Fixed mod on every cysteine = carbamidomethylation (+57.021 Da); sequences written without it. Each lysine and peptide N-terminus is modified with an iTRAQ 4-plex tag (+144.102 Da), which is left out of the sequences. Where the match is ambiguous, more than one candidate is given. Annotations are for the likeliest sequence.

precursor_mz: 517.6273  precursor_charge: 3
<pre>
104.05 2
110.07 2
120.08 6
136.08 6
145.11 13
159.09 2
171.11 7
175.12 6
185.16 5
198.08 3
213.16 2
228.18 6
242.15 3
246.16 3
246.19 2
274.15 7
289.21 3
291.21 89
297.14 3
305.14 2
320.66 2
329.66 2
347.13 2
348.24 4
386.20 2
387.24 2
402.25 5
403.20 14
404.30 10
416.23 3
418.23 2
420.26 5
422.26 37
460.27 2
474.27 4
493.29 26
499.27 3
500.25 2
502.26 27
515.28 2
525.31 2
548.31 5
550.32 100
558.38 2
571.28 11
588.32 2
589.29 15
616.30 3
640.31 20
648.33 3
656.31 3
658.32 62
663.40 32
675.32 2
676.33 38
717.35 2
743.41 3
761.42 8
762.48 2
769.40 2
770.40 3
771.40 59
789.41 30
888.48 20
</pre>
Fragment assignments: 291.21 -> y(1), 422.26 -> y(2), 493.29 -> y(3), 550.32 -> y(4), 663.40 -> y(5), 525.31 -> y(9)++, 274.15 -> b(1), 403.20 -> b(2), 502.26 -> b(3), 589.29 -> b(4), 676.33 -> b(5), 789.41 -> b(6), 888.48 -> b(7), 571.28 -> b(4)-H2O, 658.32 -> b(5)-H2O, 771.40 -> b(6)-H2O, 246.16 -> a(1), 474.27 -> a(3), 648.33 -> a(5), 761.42 -> a(6), 171.11 -> internal IG, 185.16 -> internal LV-CO, 213.16 -> internal LV, 242.15 -> internal IGA, 104.05 -> M immonium, 145.11 -> tag ion
Peptide call: EEVSSLVIGAMK
Certainty: 99%
Not ruled out: nothing close
PTMs: only the fixed ones | Cleavages seen: 11 of 11 | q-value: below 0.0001 | Protein match: Dynein axonemal heavy chain 17 (Dnah17, Q69Z23) | Protein positions: 964-975 | Organism: Mus musculus | Stretches of unproven order: none

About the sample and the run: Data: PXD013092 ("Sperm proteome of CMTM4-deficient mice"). This one is from Mus musculus. Sample details: material: sperm; itraq mix: Cmtm4 knockout and wild type. Protease used: trypsin. The data come from Q Exactive.